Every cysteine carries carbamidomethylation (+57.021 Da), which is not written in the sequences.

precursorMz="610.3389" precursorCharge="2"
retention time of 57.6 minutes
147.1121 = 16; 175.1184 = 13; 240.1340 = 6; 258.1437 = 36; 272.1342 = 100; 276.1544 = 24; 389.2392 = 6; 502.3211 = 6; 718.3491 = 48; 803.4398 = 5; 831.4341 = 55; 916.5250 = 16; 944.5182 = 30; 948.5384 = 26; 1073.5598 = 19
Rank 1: RN[Deamidated]GFLELIEK
Chance of being right: 0.99
Mods: deamidation on N2
Elemental formula: C55H90N14O17
Precursor mass error: +2.0 ppm
Intensity explained: 95%
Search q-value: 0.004
Fragment ions: 147.1121 (y1), 258.1437 (y2-H2O), 272.1342 (b2), 276.1544 (y2), 389.2392 (y3), 502.3211 (y4), 718.3491 (b6), 803.4398 (a7), 831.4341 (b7), 916.5250 (a8), 944.5182 (b8), 948.5384 (y8), 1073.5598 (b9)

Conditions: Proteolysis was carried out with trypsin. The experiment used Q Exactive as its mass spectrometer.